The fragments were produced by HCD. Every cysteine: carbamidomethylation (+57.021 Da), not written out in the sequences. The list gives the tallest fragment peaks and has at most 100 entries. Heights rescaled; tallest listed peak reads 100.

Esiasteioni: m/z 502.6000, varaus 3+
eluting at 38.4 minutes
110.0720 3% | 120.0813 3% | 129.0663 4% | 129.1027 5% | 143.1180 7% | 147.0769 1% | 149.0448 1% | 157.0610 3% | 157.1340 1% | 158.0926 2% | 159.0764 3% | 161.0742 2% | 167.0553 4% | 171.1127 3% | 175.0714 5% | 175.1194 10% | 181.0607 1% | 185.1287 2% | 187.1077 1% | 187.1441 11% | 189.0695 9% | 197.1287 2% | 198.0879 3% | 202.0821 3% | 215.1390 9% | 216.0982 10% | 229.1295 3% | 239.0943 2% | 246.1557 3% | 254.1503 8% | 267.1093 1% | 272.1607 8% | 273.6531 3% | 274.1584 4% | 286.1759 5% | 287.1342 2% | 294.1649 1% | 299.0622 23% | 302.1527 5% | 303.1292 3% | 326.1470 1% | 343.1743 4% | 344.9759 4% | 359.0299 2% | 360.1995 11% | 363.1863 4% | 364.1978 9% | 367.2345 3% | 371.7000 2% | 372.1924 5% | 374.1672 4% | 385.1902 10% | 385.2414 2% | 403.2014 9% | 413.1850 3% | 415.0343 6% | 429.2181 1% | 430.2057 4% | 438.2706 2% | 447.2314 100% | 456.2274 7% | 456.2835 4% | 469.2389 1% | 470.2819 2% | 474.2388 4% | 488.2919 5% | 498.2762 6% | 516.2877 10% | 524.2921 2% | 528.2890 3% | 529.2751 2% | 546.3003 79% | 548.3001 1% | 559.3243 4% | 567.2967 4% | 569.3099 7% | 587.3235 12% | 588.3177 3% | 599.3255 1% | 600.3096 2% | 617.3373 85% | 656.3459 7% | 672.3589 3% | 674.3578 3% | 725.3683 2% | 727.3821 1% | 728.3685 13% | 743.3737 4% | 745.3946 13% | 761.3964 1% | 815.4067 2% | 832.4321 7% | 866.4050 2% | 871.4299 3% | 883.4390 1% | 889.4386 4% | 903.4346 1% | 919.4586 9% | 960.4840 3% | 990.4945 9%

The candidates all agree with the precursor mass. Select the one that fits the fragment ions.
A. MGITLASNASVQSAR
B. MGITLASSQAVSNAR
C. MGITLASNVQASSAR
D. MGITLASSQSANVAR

It is B, MGITLASSQAVSNAR. Matched b and y ions by option: 11 for A, 20 for B, 11 for C and 15 for D.

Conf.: firm, 99%
Explained peaks:
m/z 175.12: y1 +R
m/z 246.16: y2 +A
m/z 360.20: y3 +N
m/z 447.23: y4 +S
m/z 546.30: y5 +V
m/z 273.65: y5(2+)
m/z 617.34: y6 +A
m/z 745.39: y7 +Q
m/z 832.43: y8 +S
m/z 919.46: y9 +S
m/z 990.49: y10 +A
m/z 189.07: b2 +MG
m/z 302.15: b3 +I
m/z 403.20: b4 +T
m/z 516.29: b5 +L
m/z 587.32: b6 +A
m/z 674.36: b7 +S
m/z 761.40: b8 +S
m/z 889.44: b9 +Q
m/z 960.48: b10 +A
m/z 158.09: y1-17
m/z 229.13: y2-17
m/z 343.17: y3-17
m/z 429.22: y4-18
m/z 430.21: y4-17
m/z 528.29: y5-18
m/z 529.28: y5-17
m/z 599.33: y6-18
m/z 600.31: y6-17
m/z 727.38: y7-18
m/z 728.37: y7-17
m/z 364.20: y7-18(2+)
m/z 815.41: y8-17
m/z 385.19: b4-18
m/z 498.28: b5-18
m/z 569.31: b6-18
m/z 656.35: b7-18
m/z 743.37: b8-18
m/z 871.43: b9-18
m/z 161.07: a2
m/z 274.16: a3
m/z 488.29: a5
m/z 559.32: a6
m/z 143.12: internal GI-28
m/z 147.08: internal SS-28
m/z 157.06: internal SS-18
m/z 157.13: internal LA-28
m/z 159.08: internal AS
m/z 171.11: internal GI
m/z 175.07: internal SS
m/z 185.13: internal LA
m/z 187.11: internal VS
m/z 187.14: internal IT-28
m/z 197.13: internal IT-18
m/z 198.09: internal SQ-18
m/z 202.08: internal SN
m/z 215.14: internal IT
m/z 216.10: internal SQ
m/z 254.15: internal GIT-18
m/z 272.16: internal GIT
m/z 286.18: internal TLA
m/z 287.13: internal SQA
m/z 303.13: internal SSQ
m/z 374.17: internal ASSQ